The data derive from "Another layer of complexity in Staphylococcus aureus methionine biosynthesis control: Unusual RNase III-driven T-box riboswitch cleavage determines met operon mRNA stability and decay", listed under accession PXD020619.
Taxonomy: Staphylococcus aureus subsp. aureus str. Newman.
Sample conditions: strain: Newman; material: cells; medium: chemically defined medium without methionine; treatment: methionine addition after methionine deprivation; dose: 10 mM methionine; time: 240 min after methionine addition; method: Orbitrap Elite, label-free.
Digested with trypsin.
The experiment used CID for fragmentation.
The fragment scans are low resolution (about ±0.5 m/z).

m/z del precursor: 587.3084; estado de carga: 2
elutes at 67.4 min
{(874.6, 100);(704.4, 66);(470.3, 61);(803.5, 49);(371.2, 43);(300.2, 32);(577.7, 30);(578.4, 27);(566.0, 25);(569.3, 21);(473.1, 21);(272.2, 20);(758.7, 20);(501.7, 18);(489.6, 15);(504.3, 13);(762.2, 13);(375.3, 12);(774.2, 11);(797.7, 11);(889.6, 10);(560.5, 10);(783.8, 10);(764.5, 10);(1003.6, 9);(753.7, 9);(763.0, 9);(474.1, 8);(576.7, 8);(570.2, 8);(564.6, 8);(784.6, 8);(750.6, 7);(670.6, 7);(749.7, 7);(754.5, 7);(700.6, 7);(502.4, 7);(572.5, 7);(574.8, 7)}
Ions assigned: 375.3: y3+ +AER, 504.3: y4+ +E, 704.4: y6+ +LS, 803.5: y7+ +V, 874.6: y8+ +A, 1003.6: y9+ +E, 502.4: y9++, 300.2: b2+ +[+57.0215]-IE, 371.2: b3+ +A, 470.3: b4+ +V, 670.6: b6+ +LS, 272.2: a2+, 578.4: prec-H2O++
Candidate: [+57.0215]-IEAVLSEAER
Conf.: 0.90
Modifications: carbamidomethylation on the N-terminus
Calculated monoisotopic mass: 1172.6037 Da
Mass error: -1.3 ppm
Matched intensity: 58%
Bonds covered: 6 of 9
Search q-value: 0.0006
Source protein: Transcription termination/antitermination protein NusA (nusA, A0A0H3K8E2)
Species: Staphylococcus aureus
Observed mass: 1172.602 Da